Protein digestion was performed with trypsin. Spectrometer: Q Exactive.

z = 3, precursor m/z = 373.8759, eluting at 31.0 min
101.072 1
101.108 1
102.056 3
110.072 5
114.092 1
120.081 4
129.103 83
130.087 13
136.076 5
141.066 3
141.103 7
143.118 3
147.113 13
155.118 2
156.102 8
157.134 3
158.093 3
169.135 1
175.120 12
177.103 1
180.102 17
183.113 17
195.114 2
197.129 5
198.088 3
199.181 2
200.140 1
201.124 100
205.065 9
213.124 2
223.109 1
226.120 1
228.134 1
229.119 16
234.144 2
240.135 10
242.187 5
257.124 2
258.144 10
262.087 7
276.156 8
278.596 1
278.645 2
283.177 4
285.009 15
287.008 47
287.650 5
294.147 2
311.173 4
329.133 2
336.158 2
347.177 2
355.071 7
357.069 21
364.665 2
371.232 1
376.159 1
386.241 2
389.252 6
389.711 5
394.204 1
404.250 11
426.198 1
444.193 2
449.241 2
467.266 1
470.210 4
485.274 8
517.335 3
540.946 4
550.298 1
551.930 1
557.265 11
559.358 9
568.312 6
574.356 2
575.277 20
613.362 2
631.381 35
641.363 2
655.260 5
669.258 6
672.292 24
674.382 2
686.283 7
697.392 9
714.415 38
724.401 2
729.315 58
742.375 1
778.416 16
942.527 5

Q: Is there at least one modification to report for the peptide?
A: Yes. To be listed: oxidation on M4.

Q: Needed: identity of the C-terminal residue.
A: K (lysine).

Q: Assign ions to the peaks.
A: y1 +K 147.113, y2 +E 276.156, y3 +K 404.250, y4 +L 517.335, y5 +G 574.356, y6 +G 631.381, y7 +M(ox) 778.416, y7++ 389.711, b2 +LD 229.119, y1-H2O 129.103, y1-NH3 130.087, y2-H2O 258.144, y3-H2O 386.241, y6-H2O 613.362, y7-CH4SO 714.415, y9-CH4SO 942.527, a2 201.124, GGL internal 228.134, M(ox)GG internal 262.087, LKE internal 371.232, imm. K 101.108, imm. E 102.056

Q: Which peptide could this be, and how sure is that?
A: {"LDIM(ox)GGLKEK": "99%"}